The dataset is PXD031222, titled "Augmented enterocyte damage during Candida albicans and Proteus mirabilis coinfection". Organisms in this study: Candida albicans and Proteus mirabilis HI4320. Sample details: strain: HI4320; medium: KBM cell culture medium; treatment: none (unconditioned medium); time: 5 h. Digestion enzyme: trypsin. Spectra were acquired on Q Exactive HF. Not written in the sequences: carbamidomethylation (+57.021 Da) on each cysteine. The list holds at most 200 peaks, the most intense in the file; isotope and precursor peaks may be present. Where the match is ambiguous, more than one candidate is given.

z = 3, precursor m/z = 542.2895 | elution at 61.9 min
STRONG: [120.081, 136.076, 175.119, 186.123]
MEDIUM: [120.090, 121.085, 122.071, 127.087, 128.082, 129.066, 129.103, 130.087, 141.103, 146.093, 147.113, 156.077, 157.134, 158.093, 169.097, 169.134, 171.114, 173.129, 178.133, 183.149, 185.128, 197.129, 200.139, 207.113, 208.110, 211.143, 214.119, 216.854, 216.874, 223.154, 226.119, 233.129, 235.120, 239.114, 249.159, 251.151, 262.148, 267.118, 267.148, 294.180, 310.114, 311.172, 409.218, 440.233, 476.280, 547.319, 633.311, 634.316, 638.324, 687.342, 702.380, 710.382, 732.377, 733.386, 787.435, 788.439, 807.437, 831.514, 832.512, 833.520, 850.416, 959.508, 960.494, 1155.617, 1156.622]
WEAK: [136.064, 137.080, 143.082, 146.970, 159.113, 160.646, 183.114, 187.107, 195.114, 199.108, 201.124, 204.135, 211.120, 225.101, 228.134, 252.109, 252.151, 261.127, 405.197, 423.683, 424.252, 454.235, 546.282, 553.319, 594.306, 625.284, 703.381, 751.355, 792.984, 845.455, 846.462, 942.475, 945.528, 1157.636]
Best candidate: NVQQPVNLVSHFSR (very strong, 99%)
Modifications: none
Calculated mass: 1623.8481 Da
Mass error: -0.9 ppm
Matched intensity: 36%
Backbone bonds with an ion: 10 of 13
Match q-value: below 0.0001
From protein: Alanine racemase (alr, B4EYI7)
Protein positions: 150-163
Protein's organism: Proteus mirabilis
Measured neutral mass: 1623.847 Da
Order not shown by the fragments: N1-V2, P5-V6
Marked peaks: imm. F 120.081 | imm. F M+1 121.085 | y(1)-NH3 158.093 | y(1) 175.119 | a(2) 186.123 | b(2) 214.119 | y(2) 262.148 | internal-PVN 311.172 | y(3) 409.218 | internal-PVNL 424.252 | y(4) 546.282 | y(5) 633.311 | y(5) M+1 634.316 | y(6) 732.377 | y(6) M+1 733.386 | y(7) 845.455 | y(7) M+1 846.462 | y(8)-NH3 942.475 | y(8) 959.508 | y(10) 1155.617 | y(10) M+1 1156.622